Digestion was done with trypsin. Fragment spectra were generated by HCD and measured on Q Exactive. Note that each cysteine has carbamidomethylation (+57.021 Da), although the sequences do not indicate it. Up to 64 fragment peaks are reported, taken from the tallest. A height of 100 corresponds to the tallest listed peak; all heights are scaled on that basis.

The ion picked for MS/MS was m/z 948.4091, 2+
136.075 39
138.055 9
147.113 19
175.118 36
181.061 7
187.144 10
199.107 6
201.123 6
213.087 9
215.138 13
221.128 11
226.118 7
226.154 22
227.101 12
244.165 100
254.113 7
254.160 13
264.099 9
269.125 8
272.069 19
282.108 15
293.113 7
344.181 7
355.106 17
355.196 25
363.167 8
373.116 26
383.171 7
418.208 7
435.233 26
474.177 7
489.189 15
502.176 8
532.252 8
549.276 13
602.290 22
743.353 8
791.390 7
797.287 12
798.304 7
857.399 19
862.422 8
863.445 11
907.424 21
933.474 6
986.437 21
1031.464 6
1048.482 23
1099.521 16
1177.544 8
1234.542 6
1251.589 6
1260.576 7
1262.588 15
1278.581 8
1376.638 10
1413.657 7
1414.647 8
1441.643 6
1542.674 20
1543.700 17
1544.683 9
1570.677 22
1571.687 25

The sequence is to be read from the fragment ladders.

The precursor is at m/z 948.4091, its charge is 2+, and its neutral mass is 1894.804 Da.

Starting from water plus a proton (19.018), the y series reads from the C-terminus:
y1 175.118: +156.100 = R
y3 435.233: +260.115 = a gap that fits L/I + M(+15.99), or P + Y (order open)
y4 549.276: +114.043 = N
y6 743.353: +194.077 = a gap that fits G + H (order open)
y7 857.399: +114.046 = N
y8 986.437: +129.038 = E
y9 1099.521: +113.084 = L/I
y10 1262.588: +163.067 = Y
y11 1376.638: +114.050 = N
What is left from the last y ion to MH+: 519.17 = an unassigned stretch

b ladder from the N-terminus, baseline proton = 1.007:
b ion 272.069: +271.062 = an unassigned stretch
b ion 373.116: +101.047 = T
b ion 797.287: +424.171 = an unassigned stretch

Given the precursor mass, the b ion at 373.116 and the y ion at 1376.638 break bonds that are 147.06 apart: F

Sequence with mass gaps: <gap 271.062>TFNYLEN<gap 194.077>N<gap 260.115>R. Read L as L or I.

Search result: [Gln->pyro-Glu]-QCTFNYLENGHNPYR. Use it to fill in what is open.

The gap of 271.062 is [Gln->pyro-Glu]-QC[Carbamidomethyl], calculated 271.063.
The gap of 194.077 is GH, calculated 194.080.
The gap of 260.115 is PY, calculated 260.116.
Whole peptide: calculated 1894.806 Da, measured 1894.804.

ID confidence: 99%
Ions assigned:
imm. Y: 136.08
y1: 175.12
b2: 272.07
b3-H2O: 355.11
int(TFN): 363.17
b3: 373.12
y3-NH3: 418.21
y3: 435.23
b4-H2O: 502.18
y4-NH3: 532.25
y4: 549.28
y6: 743.35
b6: 797.29
y7: 857.40
y8: 986.44
y9: 1099.52
y10: 1262.59
y11: 1376.64